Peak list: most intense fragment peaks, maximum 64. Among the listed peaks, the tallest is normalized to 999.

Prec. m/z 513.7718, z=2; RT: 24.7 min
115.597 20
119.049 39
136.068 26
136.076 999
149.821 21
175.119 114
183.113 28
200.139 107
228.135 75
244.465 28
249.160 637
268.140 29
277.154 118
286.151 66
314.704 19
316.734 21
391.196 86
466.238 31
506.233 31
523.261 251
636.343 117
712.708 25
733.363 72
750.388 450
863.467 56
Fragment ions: y1 +R (175.12) | y3 +YQ (466.24) | y4 +G (523.26) | y5 +I (636.34) | y6 +N (750.39) | y7 +I (863.47) | b2 +YI (277.15) | b3 +N (391.20) | y2-NH3 (286.15) | y4-NH3 (506.23) | y6-NH3 (733.36) | a2 (249.16) | internal-IN-CO (200.14) | internal-IN (228.14) | imm(Y) (136.08)
Candidate peptides:
- YINIGYQR [almost certain]
Modified residues: none
Molecular formula: C47H71N13O13
Calculated mass: 1025.5294 Da
Share of listed intensity explained: 93%
Bonds covered: 6 of 7
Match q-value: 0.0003
Precursor neutral mass: 1025.529 Da
Order not shown by the fragments: Y6-Q7

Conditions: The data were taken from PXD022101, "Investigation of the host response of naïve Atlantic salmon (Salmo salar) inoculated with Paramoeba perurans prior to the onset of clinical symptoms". The sample was prepared from Salmo salar. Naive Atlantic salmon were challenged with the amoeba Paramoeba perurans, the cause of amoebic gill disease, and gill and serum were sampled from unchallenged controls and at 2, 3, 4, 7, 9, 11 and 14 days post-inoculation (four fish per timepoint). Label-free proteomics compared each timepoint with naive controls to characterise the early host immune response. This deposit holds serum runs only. Sample details: material: blood serum. The sample was digested using trypsin. Fragment spectra were generated by HCD and measured on Q Exactive.